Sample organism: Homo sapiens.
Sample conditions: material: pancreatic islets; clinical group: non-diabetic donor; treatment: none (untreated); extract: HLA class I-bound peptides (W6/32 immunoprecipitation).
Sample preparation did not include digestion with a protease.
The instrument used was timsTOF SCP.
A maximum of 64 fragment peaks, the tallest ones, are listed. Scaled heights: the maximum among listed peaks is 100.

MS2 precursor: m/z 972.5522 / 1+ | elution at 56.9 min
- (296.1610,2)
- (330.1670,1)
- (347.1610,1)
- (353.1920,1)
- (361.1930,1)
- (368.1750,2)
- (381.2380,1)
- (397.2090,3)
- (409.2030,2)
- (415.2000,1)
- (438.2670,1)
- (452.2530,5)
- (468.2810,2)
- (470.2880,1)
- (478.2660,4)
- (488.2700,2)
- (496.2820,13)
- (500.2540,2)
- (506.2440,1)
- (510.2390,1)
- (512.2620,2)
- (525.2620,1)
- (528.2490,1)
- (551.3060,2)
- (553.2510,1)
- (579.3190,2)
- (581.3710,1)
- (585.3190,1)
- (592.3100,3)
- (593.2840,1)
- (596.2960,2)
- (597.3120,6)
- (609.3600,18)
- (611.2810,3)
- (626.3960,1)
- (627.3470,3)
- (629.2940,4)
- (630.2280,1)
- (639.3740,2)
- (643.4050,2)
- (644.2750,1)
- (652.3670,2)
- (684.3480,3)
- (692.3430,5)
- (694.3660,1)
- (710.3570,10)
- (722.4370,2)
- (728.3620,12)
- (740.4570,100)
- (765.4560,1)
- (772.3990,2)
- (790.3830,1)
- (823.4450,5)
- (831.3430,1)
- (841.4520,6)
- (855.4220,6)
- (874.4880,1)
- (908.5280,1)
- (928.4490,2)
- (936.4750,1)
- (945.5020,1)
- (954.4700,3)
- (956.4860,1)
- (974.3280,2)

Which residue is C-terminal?
L/I = leucine or isoleucine.

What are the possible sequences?
TMPPTTVIL - 0.99

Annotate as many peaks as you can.
740.46 y7, 609.36 int. PPTTVI, 496.28 int. PPTTV, 728.36 b7, 710.36 b7-H2O, 841.45 b8, 823.45 b8-H2O, 629.29 b6, 611.28 b6-H2O, 397.21 int. PPTT, 643.41 y6, 296.16 int. PPT, 500.25 a5, 722.44 y7-H2O, 510.24 b5-H2O, 528.25 b5

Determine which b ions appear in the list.
b5, b6, b7 and b8.

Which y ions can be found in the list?
y6 and y7.

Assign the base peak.
m/z 740.4570 represents y7, namely the last 7 residues (PPTTVIL), charge 1+.